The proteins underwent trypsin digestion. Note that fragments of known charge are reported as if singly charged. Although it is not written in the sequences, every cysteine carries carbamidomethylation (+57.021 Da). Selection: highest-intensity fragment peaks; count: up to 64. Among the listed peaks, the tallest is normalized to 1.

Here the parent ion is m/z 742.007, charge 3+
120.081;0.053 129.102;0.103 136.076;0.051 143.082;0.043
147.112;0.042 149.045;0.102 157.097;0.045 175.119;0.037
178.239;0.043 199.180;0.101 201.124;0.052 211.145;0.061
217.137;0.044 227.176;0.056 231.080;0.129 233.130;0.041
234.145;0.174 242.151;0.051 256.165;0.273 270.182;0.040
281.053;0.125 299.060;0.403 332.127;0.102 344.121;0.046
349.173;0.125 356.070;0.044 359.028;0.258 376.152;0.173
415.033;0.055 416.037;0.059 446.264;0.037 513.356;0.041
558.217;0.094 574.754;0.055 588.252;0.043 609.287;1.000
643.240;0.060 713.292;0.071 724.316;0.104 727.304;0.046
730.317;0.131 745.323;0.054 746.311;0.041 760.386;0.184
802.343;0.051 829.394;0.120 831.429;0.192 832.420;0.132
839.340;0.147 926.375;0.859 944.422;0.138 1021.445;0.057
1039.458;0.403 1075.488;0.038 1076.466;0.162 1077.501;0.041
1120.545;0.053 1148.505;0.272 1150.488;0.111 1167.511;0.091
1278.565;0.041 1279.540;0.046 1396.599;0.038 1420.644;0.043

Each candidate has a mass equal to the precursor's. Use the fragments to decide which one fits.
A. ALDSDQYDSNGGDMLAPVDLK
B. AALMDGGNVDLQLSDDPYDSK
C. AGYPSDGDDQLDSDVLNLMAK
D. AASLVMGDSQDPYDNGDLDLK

Chosen: B (AALMDGGNVDLQLSDDPYDSK). The matched b and y ions number 1 for A, 14 for B, 1 for C and 3 for D.

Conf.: 0.99
Assignments:
y(1)-H2O 129.102
Imm-Y 136.076
b(2) 143.082
y(1) 147.112
internal-LS 201.124
y(2) 234.145
internal-LQ 242.151
b(3) 256.165
internal-DGGN 344.121
y(3) 349.173
internal-DPY 376.152
y(5) 609.287
b(8)-NH3 713.292
y(6) 724.316
b(8) 730.317
b(9) 829.394
y(7) 839.340
y(8) 926.375
b(10) 944.422
y(9)-H2O 1021.445
y(9) 1039.458
y(10)-NH3 1150.488
y(10) 1167.511